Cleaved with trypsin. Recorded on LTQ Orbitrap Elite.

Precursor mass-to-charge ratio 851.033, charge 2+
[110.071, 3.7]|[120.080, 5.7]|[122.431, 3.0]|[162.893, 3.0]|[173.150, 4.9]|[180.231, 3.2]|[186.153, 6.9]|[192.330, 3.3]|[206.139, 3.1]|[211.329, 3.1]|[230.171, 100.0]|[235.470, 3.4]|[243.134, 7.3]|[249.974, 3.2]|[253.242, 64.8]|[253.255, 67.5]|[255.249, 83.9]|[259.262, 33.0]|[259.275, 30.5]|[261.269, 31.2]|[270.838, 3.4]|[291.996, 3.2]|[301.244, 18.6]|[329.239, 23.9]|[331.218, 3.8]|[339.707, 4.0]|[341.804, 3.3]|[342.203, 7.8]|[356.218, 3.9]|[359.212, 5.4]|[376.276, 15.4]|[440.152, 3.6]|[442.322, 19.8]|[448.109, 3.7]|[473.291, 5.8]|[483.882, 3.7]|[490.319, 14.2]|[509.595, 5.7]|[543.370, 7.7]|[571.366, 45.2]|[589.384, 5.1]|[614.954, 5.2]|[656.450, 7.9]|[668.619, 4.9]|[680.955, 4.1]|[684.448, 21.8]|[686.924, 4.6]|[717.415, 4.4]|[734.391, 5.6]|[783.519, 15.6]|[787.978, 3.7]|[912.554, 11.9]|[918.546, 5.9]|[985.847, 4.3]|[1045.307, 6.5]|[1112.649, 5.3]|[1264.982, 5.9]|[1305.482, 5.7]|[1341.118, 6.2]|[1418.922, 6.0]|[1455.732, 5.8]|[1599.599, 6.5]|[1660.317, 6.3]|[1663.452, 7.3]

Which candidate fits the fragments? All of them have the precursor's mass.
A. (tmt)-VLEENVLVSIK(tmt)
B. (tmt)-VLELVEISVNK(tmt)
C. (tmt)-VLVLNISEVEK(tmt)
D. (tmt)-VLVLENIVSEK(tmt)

Answer: B

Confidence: 99%
Annotation:
mz,ion
376.276,y1 +K(tmt)
490.319,y2 +N
589.384,y3 +V
918.546,y6 +EIS
329.239,b1 +(tmt)-V
442.322,b2 +L
571.366,b3 +E
684.448,b4 +L
783.519,b5 +V
912.554,b6 +E
473.291,y2-NH3
301.244,a1
543.370,a3
342.203,int. ELV
356.218,int. LEL
230.171,tag ion